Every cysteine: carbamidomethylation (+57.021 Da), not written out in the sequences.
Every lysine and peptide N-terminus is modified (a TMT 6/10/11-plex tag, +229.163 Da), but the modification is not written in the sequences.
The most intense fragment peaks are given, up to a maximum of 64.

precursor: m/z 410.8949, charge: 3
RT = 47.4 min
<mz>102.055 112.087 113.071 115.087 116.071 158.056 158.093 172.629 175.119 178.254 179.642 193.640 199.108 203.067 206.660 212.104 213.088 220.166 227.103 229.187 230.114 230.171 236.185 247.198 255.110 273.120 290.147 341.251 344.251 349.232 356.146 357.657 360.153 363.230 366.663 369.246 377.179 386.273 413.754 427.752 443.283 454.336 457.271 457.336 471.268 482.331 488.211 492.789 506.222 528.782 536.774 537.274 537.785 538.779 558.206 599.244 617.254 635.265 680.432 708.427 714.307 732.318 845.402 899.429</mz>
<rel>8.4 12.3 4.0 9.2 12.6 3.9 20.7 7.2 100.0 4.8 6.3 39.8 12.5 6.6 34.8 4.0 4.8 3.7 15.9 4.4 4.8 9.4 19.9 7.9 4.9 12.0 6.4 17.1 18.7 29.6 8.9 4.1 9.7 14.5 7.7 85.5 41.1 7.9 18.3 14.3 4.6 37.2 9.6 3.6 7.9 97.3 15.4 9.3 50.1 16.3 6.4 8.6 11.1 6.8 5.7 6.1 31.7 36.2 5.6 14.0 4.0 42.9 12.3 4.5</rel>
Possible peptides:
  RLPEESDR, probability 99%
Elemental formula: C48[13C]4H88N15[15N]O18
Theoretical neutral mass: 1229.6567 Da
Error: +5.0 ppm
Backbone bonds with an ion: 7 of 7
Taxon: Desulfitobacterium hafniense
Observed mass: 1229.663 Da
Residues whose order the peaks leave open: none
Fragment assignments:
102.055: E immonium
112.087: R-NH3 immonium
158.093: y1-NH3
175.119: y1
193.640: b1++
199.108: PE-CO internal
203.067: SD internal
227.103: PE internal
230.171: tag ion
273.120: y2-NH3
290.147: y2
356.146: PEE internal
357.657: y6-H2O++
360.153: y3-NH3
363.230: b4++
366.663: y6++
377.179: y3
386.273: b1
427.752: b5++
471.268: b6++
482.331: b2-NH3
488.211: y4-H2O
506.222: y4
528.782: b7++
558.206: PEESD internal
617.254: y5-H2O
635.265: y5
708.427: b4-NH3
714.307: y6-H2O
732.318: y6
845.402: y7

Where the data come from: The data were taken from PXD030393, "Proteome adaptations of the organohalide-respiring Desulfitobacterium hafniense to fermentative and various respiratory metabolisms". The origin of the sample is Desulfitobacterium hafniense DCB-2. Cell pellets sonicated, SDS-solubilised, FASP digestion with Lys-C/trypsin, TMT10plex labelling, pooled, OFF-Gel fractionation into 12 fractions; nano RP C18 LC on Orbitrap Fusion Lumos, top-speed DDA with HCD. Experimental condition: strain: DCB-2; material: cells; extract: OFF-Gel peptide fraction; fraction: 02. The digesting enzyme was trypsin. Run on Orbitrap Fusion Lumos, fragmented with HCD.